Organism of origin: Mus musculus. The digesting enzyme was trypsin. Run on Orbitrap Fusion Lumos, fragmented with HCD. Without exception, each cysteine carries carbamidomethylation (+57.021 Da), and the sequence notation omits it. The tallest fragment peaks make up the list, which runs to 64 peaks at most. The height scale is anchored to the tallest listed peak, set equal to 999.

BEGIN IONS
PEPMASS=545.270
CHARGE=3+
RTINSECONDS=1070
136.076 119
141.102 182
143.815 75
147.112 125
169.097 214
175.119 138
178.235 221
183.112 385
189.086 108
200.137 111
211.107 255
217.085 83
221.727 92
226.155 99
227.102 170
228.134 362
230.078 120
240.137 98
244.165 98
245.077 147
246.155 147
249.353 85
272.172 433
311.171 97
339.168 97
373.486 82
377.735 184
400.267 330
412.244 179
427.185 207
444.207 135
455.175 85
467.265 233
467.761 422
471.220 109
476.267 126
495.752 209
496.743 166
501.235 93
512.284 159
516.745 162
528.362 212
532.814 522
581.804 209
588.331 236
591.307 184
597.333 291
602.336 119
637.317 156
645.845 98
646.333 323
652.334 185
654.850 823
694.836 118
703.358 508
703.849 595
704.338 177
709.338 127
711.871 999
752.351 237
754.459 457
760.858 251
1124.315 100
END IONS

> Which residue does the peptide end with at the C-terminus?
Arginine, written R.

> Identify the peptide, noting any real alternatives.
LNDELQS[+79.9663]PEKKPR
Conf.: 99%
Competing matches: none close

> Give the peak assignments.
175.119	y1
200.137	a2
211.107	b2-NH3
226.155	int. KP
227.102	int. PE
228.134	b2
230.078	int. ND
245.077	int. DE
272.172	y2
377.735	y6++
400.267	y3
412.244	y7-H3PO4++
455.175	b4-NH3
476.267	y8-H3PO4++
516.745	y8-NH3++
528.362	y4
532.814	y9-H3PO4++
581.804	y9++
597.333	y10-H3PO4++
637.317	y10-H2O++
646.333	y10++
654.850	y11-H3PO4++
694.836	y11-H2O++
711.871	y12-H3PO4++
752.351	y12-NH3++
754.459	y6
760.858	y12++

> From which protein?
480-kDa ankyrinG (Ank3, W6PPR4), residues 2592 to 2604.

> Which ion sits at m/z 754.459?
The peak at m/z 754.459 is the ion y6, which here means the last 6 residues (PEKKPR), charge 1+.